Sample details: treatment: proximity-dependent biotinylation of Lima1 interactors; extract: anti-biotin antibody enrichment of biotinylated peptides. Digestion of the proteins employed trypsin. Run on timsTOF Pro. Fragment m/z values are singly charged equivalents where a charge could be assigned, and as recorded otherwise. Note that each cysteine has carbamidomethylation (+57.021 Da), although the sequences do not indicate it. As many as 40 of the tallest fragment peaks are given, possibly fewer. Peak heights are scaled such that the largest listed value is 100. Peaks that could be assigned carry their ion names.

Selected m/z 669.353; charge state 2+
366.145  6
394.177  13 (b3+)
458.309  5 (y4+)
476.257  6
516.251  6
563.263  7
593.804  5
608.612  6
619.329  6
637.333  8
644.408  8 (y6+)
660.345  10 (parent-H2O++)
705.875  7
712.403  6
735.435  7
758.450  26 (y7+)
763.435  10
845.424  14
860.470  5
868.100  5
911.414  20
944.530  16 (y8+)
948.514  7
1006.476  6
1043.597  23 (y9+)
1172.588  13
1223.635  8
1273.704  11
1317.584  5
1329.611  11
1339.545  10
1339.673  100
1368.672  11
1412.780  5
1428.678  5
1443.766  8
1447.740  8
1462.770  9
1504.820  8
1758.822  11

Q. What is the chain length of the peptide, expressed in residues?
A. 11 amino acid residues.

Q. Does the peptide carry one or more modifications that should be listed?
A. Yes. Modification list: oxidation on M2.

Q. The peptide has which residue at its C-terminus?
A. R = arginine.

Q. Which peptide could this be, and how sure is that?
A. FM(+15.99)VWNSVGIIR (0.99)

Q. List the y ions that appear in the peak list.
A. y4, y6, y7, y8 and y9.